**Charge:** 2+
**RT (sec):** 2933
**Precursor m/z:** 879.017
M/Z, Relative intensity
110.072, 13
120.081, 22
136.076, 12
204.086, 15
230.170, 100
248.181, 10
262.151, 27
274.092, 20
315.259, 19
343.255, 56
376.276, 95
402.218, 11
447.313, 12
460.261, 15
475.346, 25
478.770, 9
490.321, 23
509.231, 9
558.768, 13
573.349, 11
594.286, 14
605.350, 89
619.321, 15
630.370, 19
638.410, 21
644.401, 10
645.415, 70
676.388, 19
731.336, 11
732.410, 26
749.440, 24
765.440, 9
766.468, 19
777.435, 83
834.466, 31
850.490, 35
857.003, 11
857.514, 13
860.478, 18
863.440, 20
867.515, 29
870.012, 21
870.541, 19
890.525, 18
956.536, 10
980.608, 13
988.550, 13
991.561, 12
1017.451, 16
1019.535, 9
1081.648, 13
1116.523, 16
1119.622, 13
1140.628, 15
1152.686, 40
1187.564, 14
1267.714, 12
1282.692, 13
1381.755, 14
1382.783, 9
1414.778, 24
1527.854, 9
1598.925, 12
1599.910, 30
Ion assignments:
- y1 +K[+229.1629], 376.276
- y2 +V, 475.346
- y3 +Y, 638.410
- y4 +Q, 766.468
- y5 +T, 867.515
- y6 +L, 980.608
- y7 +T, 1081.648
- y8 +A, 1152.686
- y9 +D, 1267.714
- y10 +F, 1414.778
- b1 +[+229.1629]-L, 343.255
- b2 +F, 490.321
- b3 +D, 605.350
- b4 +A, 676.388
- b5 +T, 777.435
- b6 +L, 890.525
- b7 +T, 991.561
- b8 +Q, 1119.622
- b9 +Y, 1282.692
- b10 +V, 1381.755
- y4-NH3, 749.440
- y5-NH3, 850.490
- a1, 315.259
- precursor-H2O^2+, 870.012
- F immonium, 120.081
- Y immonium, 136.076
- tag ion, 230.170
Ranked matches:
1) [+229.1629]-LFDATLTQYVK[+229.1629] | 99%
Modifications: a TMT 6/10/11-plex tag on the N-terminus and a TMT 6/10/11-plex tag on K11 | Theoretical neutral mass: 1756.0177 Da | Explained intensity: 59% | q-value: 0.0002 | From protein: Tetratricopeptide repeat protein 38 (Ttc38, D4ACL2) | Residues: 73-83 | Observed mass: 1756.019 Da | Residues whose order the peaks leave open: none

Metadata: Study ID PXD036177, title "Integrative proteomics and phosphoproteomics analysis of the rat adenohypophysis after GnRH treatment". The sample comes from Rattus norvegicus. Recorded for this sample: material: adenohypophysis; multiplexed conditions: negative control and GnRH (gonadorelin) treated. Digestion of the proteins employed trypsin. The peptide ions were fragmented by HCD; the mass spectrometer was Q Exactive HF.